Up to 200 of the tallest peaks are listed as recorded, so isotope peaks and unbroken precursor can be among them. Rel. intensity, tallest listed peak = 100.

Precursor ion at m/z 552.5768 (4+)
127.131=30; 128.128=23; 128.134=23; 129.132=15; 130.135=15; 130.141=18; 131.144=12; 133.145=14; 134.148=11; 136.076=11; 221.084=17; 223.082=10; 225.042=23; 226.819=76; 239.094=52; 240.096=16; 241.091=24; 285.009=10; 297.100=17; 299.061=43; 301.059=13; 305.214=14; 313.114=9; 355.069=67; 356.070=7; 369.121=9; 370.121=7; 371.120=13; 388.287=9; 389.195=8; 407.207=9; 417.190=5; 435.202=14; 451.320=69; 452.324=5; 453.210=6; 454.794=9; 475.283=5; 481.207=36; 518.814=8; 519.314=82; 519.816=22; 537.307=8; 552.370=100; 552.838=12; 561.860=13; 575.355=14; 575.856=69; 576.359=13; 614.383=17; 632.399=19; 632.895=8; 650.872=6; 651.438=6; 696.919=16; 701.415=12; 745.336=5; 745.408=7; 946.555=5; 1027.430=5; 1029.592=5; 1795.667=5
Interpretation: [+304.2071]-GNK[+304.2071]ELIENSYK[+304.2071] 99%
Monoisotopic mass: 2206.2779 Da | Neutral mass: 2206.278 Da
Peak labels: b4++ (519.314), b5++ (575.856), y1 (451.320), tag reporter (127.131), tag reporter (128.134), tag reporter (128.128), b4++ isotope (519.816), b6++ (632.399), tag reporter (130.141), y2 (614.383), b7++ (696.919), tag reporter (130.135), tag reporter (129.132), tag ion (305.214), tag reporter (133.145), b5++ isotope (576.359), tag reporter (131.144), y3 (701.415), tag reporter (134.148), immonium Y (136.076), b3++ (454.794), b6++ isotope (632.895), y1 isotope (452.324)

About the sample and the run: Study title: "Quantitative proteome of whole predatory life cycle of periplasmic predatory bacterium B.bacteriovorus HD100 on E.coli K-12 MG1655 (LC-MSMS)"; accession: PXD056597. Source organism: Bdellovibrio bacteriovorus HD100. Conditions of this sample: strain: HD100 and K-12 MG1655; material: cell pellet; genotype: wild type; medium: Ca/HEPES buffer. Proteins were subjected to digestion with trypsin. The instrument was Orbitrap Fusion Lumos.